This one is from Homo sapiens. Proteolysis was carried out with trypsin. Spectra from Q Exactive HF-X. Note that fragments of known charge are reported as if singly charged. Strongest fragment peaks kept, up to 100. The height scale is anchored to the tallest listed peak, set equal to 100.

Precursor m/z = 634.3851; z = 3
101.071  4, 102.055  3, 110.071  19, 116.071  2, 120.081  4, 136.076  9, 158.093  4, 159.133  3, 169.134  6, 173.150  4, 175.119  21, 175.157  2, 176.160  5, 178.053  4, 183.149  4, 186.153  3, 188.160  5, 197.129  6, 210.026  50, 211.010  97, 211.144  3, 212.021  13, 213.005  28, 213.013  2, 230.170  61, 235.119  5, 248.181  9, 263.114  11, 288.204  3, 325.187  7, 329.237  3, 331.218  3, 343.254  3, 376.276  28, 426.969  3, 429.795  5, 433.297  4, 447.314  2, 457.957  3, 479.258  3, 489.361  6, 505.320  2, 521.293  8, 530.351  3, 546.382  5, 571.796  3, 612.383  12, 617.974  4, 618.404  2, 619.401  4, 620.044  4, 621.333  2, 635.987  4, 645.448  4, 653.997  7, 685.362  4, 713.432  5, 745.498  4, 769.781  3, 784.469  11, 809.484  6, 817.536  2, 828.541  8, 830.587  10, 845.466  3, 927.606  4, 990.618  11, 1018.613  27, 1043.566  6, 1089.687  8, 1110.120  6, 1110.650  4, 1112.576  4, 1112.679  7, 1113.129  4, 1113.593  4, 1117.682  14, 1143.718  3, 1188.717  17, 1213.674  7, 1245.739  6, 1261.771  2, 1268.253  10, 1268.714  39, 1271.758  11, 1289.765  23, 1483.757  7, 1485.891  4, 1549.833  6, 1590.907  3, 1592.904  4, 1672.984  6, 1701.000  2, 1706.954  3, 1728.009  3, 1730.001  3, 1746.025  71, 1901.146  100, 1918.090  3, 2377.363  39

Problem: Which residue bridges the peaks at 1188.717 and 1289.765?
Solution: Measured gap 101.048 versus residue mass 101.048: a match to threonine (T).

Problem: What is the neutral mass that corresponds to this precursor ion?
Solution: Applying (m/z − 1.00728) × 3 yields 1900.133 Da.

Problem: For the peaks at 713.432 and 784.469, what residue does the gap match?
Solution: Subtraction gives 71.037, which matches the residue mass of alanine (A) (71.037).

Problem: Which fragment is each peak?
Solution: 101.071 = imm Q, 158.093 = y1-NH3, 175.119 = y1, 230.170 = whole tag, 288.204 = y2, 331.218 = b1, 429.795 = b4(2+), 612.383 = y5, 713.432 = y6, 745.498 = b3, 784.469 = y7, 990.618 = a5, 1018.613 = b5, 1043.566 = y9, 1089.687 = a6, 1117.682 = b6, 1188.717 = b7, 1213.674 = y11, 1261.771 = a8, 1271.758 = b8-H2O, 1289.765 = b8, 1485.891 = b10, 1901.146 = parent

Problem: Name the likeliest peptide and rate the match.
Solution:
#1 [+229.1629]-TK[+229.1629]GLC[+57.0215]VATPVQLR, probability 0.99

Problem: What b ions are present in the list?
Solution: b1, b3, b4, b5, b6, b7, b8 and b10.

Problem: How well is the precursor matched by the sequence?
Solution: We calculate m/z 634.3851, so the error is 0.0 ppm.

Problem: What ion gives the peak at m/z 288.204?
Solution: That's y2 at m/z 288.204, in other words the last 2 residues (LR), charge 1+.

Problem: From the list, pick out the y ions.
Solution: y1, y2, y5, y6, y7, y9 and y11.